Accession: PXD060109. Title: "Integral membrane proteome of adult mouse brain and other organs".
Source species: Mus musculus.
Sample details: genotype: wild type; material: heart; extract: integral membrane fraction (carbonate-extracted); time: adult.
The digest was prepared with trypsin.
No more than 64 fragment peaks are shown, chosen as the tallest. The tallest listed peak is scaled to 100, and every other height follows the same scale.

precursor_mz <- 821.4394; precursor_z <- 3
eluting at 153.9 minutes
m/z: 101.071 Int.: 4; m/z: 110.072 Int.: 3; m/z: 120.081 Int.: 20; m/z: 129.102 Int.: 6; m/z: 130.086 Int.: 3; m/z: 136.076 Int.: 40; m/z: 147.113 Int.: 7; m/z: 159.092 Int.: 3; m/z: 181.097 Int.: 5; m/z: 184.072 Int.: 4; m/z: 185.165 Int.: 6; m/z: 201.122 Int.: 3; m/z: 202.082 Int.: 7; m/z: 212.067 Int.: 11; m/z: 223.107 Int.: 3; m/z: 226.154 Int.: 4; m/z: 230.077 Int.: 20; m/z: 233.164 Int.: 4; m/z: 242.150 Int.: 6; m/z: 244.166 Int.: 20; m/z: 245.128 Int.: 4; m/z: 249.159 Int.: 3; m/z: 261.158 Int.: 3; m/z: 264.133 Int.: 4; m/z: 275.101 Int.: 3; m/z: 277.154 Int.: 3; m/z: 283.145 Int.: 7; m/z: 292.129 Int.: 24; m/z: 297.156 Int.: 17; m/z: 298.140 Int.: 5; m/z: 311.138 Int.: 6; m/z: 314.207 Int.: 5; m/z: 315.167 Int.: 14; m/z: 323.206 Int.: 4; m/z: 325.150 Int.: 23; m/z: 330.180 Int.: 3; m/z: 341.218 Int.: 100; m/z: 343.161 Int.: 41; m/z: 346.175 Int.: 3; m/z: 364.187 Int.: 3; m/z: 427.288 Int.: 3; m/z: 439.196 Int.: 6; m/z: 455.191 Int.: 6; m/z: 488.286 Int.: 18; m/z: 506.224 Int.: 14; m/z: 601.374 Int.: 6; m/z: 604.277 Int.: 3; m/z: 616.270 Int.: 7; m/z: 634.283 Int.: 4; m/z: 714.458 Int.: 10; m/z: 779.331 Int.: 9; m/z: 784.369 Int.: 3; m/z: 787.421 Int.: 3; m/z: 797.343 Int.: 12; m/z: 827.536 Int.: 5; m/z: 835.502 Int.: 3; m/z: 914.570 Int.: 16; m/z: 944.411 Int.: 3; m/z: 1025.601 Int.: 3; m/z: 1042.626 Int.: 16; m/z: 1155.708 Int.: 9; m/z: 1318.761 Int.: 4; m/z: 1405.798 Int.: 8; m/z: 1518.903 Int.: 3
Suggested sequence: [Formyl]-NSLYQYFLSYLQSLLLFPPK
ID confidence: fairly high, 85%
PTMs: formylation on the N-terminus
Molecular formula: C121H176N24O31
Mass error: +1.2 ppm
Explained intensity: 90%
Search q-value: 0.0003
Measured neutral mass: 2461.296 Da
Residues whose order the peaks leave open: N1-S2
Peak annotations: 101.07 [imm Q], 120.08 [imm F], 129.10 [y(1)-H2O], 130.09 [y(1)-NH3], 136.08 [imm Y], 147.11 [y(1)], 201.12 [int. SL], 202.08 [a(2)], 212.07 [b(2)-H2O], 226.15 [y(2)-H2O], 230.08 [b(2)], 233.16 [int. FL-CO], 242.15 [int. LQ], 244.17 [y(2)], 245.13 [int. FP], 249.16 [int. LY-CO], 261.16 [int. FL], 264.13 [int. YQ-CO], 277.15 [int. LY], 283.15 [int. YF-CO], 292.13 [int. YQ], 311.14 [int. YF], 314.21 [int. SLL], 315.17 [a(3)], 323.21 [y(3)-H2O], 325.15 [b(3)-H2O], 341.22 [y(3)], 343.16 [b(3)], 346.18 [int. SLY-H2O], 364.19 [int. SLY], 427.29 [int. SLLL], 439.20 [int. QYF], 455.19 [int. YQY], 488.29 [y(4)], 506.22 [b(4)], 601.37 [y(5)], 616.27 [b(5)-H2O], 634.28 [b(5)], 714.46 [y(6)], 779.33 [b(6)-H2O], 797.34 [b(6)], 827.54 [y(7)], 914.57 [y(8)], 944.41 [b(7)], 1025.60 [y(9)-NH3], 1042.63 [y(9)], 1155.71 [y(10)], 1318.76 [y(11)], 1405.80 [y(12)], 1518.90 [y(13)]